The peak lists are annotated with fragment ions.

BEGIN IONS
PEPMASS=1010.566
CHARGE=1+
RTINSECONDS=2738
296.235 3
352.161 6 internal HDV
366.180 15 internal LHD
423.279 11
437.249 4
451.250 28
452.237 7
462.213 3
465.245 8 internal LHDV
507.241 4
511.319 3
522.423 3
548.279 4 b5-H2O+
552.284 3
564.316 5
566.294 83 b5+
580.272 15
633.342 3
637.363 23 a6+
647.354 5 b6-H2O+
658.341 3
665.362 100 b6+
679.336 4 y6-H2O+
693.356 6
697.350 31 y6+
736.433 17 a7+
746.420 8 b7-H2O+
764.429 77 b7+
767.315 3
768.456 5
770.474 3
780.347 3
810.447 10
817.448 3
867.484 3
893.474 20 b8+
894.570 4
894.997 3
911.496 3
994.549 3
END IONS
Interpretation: SILHDVVEV
ID confidence: 99%
Modifications: none | Monoisotopic mass: 1009.5444 Da | Backbone bonds with an ion: 5 of 8 | Source protein: Sperm-associated antigen 7 (SPAG7, O75391) | Location: 79-87 | Protein's organism: Homo sapiens | Neutral mass: 1009.559 Da | Order taken from the database: S1-L3, H4-D5

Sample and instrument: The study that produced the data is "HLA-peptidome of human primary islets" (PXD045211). The material is from Homo sapiens. Sample conditions: material: pancreatic islets; clinical group: non-diabetic donor; treatment: none (untreated); extract: HLA class I-bound peptides (W6/32 immunoprecipitation). Prep note: protease digestion skipped. Instrument = timsTOF SCP.